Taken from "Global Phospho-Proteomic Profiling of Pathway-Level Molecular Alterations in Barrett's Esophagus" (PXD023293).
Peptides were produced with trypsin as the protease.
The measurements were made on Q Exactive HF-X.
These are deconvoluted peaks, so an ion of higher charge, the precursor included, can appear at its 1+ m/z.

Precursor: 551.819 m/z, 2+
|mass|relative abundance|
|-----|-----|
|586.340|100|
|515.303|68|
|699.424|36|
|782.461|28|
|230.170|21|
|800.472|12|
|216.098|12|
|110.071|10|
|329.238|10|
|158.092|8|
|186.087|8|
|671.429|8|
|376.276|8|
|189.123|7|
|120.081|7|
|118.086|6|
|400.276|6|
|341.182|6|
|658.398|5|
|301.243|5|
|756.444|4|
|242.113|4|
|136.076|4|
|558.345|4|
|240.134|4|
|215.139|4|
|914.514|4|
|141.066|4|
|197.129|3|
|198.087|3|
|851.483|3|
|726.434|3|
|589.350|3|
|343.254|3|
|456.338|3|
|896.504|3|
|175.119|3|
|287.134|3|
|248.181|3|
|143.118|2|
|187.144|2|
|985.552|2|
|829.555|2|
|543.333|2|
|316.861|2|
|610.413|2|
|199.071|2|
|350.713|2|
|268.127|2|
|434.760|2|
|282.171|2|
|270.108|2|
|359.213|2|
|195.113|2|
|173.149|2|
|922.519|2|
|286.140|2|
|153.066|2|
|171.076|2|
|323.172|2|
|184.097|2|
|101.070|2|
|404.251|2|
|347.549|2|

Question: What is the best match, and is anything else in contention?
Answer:
  (tmt)-VADALTNAV (confident, 99%)

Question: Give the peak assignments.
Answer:
586.340: b(4)
515.303: b(3)
699.424: b(5)
782.461: b(6)-18
230.170: whole tag
800.472: b(6)
216.098: int TN
329.238: b(1)
158.092: int NA-28
186.087: int NA
671.429: a(5)
189.123: y(2)
118.086: y(1)
400.276: b(2)
301.243: a(1)
558.345: a(4)
215.139: int LT
914.514: b(7)
197.129: int LT-18
198.087: int TN-18
896.504: b(7)-18
287.134: int TNA
187.144: int LT-28
985.552: b(8)
286.140: y(3)-17

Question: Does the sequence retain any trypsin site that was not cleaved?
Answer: No, none.

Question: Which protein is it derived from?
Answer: Hemoglobin subunit alpha (HBA1, P69905), residues 63 to 71.

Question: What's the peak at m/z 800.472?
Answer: mz=800.472; ion=b(6); description=the first 6 residues (VADALT), charge 1+